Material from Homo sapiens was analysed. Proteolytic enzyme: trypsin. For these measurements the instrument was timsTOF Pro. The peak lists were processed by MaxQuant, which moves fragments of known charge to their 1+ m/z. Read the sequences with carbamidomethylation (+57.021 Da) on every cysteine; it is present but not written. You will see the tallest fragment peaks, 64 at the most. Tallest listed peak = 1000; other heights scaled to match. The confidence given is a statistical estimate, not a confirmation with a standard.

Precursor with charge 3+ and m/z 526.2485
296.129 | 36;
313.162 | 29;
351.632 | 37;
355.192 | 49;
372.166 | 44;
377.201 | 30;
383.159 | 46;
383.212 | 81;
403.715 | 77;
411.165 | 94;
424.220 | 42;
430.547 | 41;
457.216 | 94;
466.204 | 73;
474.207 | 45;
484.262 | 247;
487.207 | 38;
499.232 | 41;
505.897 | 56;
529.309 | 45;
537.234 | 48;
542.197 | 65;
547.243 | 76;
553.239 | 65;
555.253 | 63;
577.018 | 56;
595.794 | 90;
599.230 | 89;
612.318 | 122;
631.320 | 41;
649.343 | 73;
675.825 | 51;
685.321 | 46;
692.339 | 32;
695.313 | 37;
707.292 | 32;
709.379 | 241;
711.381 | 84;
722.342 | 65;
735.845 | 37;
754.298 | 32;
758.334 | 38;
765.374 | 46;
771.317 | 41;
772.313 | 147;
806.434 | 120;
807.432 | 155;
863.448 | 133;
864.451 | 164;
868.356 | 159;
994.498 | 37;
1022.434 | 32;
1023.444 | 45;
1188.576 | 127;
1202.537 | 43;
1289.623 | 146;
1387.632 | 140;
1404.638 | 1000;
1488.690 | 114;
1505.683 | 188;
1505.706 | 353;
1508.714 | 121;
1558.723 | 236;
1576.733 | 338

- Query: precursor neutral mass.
  Neutral mass = 3 × (m/z − 1.00728) = 1575.724 Da.

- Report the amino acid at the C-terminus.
  Residue: arginine (R).

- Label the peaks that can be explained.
  383.212 [y3], 484.262 [y4], 612.318 [y5], 709.379 [y6], 355.192 [y6++], 806.434 [y7], 403.715 [y7++], 863.448 [y8], 994.498 [y9], 1188.576 [y11], 1289.623 [y12], 430.547 [y12+++], 1404.638 [y13], 1505.683 [y14], 771.317 [b8], 868.356 [b9], 547.243 [b11++], 692.339 [y6-NH3], 1387.632 [y13-NH3], 1488.690 [y14-NH3], 474.207 [b10-H2O++], 1576.733 [precursor], 411.165 [int(DTGH)], 424.220 [int(PPQT)]

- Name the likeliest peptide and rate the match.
  * ATDTGHMGPPQTHAR: 99%